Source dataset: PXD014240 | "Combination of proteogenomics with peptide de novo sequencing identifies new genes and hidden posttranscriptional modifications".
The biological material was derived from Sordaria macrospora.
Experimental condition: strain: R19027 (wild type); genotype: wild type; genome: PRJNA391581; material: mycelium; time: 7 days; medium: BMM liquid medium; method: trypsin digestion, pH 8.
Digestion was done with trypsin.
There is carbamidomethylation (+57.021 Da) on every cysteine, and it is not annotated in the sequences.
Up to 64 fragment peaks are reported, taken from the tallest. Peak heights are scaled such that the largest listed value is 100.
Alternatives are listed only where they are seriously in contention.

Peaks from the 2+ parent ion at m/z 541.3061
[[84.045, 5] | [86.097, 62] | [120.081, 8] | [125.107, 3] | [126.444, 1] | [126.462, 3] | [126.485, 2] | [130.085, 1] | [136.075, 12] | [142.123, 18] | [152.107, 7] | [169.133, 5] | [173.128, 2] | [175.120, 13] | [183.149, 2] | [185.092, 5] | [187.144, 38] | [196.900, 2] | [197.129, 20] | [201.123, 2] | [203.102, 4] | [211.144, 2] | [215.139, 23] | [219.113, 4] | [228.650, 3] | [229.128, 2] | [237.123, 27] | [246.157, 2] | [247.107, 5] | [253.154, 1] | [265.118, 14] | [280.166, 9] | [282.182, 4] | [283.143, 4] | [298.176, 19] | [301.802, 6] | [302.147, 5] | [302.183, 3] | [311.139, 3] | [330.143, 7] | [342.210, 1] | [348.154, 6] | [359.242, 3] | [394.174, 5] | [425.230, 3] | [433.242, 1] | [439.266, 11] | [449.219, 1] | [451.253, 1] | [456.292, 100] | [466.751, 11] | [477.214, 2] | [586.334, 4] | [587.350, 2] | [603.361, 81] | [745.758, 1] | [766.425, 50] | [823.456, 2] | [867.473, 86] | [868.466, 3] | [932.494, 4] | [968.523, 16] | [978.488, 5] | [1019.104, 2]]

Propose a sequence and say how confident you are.
LTTYFPLAR
Reliability: very strong

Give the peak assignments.
86.097  immonium L/I
120.081  immonium F
136.075  immonium Y
175.120  y1
183.149  internal-PL-28
185.092  internal-TT-18
187.144  a2
197.129  b2-18
203.102  internal-TT
211.144  internal-PL
215.139  b2
228.650  y4^2
229.128  y2-17
237.123  internal-TY-28
246.157  y2
247.107  internal-TY-18
265.118  internal-TY
282.182  internal-PLA
283.143  internal-YF-28
298.176  b3-18
302.183  y5^2
311.139  internal-YF
342.210  y3-17
359.242  y3
425.230  y7-18^2
439.266  y4-17
456.292  y4
586.334  y5-17
603.361  y5
766.425  y6
867.473  y7
968.523  y8

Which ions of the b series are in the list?
b2.